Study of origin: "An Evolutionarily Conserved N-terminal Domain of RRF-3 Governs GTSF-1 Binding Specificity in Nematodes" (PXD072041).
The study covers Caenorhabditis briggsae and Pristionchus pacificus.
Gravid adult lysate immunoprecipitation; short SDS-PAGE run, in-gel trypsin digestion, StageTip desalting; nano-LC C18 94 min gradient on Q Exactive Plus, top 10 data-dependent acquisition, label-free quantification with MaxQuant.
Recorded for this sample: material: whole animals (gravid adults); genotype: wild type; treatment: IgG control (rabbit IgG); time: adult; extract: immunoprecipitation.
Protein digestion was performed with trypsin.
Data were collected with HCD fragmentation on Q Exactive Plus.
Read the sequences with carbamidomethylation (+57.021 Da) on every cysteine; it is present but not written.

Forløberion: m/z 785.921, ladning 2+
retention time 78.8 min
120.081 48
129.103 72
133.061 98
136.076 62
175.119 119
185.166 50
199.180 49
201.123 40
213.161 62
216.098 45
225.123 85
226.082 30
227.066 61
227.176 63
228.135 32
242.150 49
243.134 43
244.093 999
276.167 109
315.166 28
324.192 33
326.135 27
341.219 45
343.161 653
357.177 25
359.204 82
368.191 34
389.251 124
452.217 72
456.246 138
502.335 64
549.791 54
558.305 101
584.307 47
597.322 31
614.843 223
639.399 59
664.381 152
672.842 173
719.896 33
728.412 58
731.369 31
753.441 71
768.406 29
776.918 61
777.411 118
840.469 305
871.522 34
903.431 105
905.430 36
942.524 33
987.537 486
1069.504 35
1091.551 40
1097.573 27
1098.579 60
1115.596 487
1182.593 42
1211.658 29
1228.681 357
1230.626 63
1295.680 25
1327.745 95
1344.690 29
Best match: DQVLQFSNHLLTR
Confidence: 99%
Mods: none; Formula: C69H111N21O21; Calculated monoisotopic mass: 1569.8263 Da; Intensity explained: 82%; Cleavages seen: 12 of 12; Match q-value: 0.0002; From protein: 39S ribosomal protein L28, mitochondrial (WBGene00106943, A0A2A6D0H0); Residues: 230-242; Order not fixed by the main ion series: none
Identified fragments: 120.081 imm F | 175.119 y1 | 185.166 internal VL-CO | 199.180 internal LL-CO | 213.161 internal VL | 216.098 a2 | 226.082 b2-H2O | 227.066 b2-NH3 | 227.176 internal LL | 228.135 internal QV | 242.150 internal LQ | 244.093 b2 | 276.167 y2 | 315.166 a3 | 326.135 b3-NH3 | 341.219 internal QVL | 343.161 b3 | 389.251 y3 | 456.246 b4 | 502.335 y4 | 549.791 y9-NH3++ | 558.305 y9++ | 584.307 b5 | 614.843 y10++ | 639.399 y5 | 664.381 y11++ | 719.896 y12-NH3++ | 728.412 y12++ | 731.369 b6 | 753.441 y6 | 776.918 parent-H2O++ | 777.411 parent-NH3++ | 840.469 y7 | 987.537 y8 | 1069.504 b9 | 1098.579 y9-NH3 | 1115.596 y9 | 1182.593 b10 | 1211.658 y10-NH3 | 1228.681 y10 | 1295.680 b11 | 1327.745 y11